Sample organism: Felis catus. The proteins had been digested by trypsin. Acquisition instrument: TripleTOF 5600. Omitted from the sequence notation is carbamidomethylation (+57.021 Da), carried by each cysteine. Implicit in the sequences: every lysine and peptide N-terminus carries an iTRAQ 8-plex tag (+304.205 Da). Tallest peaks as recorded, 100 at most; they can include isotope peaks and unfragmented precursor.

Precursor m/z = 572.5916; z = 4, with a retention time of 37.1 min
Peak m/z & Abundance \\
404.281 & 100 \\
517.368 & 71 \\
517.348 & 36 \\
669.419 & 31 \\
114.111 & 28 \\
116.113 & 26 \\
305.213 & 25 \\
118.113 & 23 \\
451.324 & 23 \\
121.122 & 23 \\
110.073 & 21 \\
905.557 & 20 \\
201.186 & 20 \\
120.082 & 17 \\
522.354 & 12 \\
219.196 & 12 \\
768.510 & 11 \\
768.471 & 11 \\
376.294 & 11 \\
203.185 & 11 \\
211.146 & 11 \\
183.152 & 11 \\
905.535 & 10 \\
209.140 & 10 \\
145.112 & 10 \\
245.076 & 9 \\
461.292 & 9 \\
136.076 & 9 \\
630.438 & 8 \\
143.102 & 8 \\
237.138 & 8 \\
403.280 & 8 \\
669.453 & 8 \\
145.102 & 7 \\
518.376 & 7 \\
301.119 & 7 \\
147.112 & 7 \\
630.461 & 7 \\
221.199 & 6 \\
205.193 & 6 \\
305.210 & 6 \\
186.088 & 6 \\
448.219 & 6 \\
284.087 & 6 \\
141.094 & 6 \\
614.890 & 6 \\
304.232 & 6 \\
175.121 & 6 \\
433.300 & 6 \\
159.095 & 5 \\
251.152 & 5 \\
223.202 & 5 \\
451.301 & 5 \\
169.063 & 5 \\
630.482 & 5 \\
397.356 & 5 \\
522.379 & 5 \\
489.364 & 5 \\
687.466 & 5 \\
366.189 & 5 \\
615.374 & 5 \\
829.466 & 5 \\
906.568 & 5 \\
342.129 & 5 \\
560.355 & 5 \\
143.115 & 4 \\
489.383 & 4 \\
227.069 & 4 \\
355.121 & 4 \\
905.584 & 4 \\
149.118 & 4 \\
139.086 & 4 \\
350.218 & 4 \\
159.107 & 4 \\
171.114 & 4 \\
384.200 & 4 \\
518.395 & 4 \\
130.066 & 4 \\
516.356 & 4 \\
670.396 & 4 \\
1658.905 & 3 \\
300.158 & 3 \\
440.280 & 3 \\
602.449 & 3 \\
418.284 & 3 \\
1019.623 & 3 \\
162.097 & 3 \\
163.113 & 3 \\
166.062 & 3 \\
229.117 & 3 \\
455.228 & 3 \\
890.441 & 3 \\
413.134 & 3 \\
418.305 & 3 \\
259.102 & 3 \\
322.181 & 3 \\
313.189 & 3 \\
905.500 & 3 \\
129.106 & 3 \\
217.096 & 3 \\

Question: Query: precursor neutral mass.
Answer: Result 2286.337 Da; calc: (m/z − 1.00728) × 4.

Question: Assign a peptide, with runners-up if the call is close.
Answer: VLLGQDEPLIHVFAK (99%)

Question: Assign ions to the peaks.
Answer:
ion	m/z
y1	451.324
y2	522.354
y3	669.419
y5	905.557
y8 2+	614.890
y12 2+	829.466
b1	404.281
b2	517.368
b3	630.438
b4	687.466
y9-H2O 2+	670.396
b4-H2O	669.453
a1	376.294
a2	489.364
a3	602.449
internal-DEP	342.129
internal-IHV	350.218
internal-HVF	384.200
internal-PLIHV	560.355
imm. H	110.073
cleaved tag	305.213
reporter ion	114.111
reporter ion	116.113
reporter ion	118.113
reporter ion	121.122
b2 13C	518.376
y5 13C	906.568

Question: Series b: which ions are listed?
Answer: b1, b2, b3 and b4.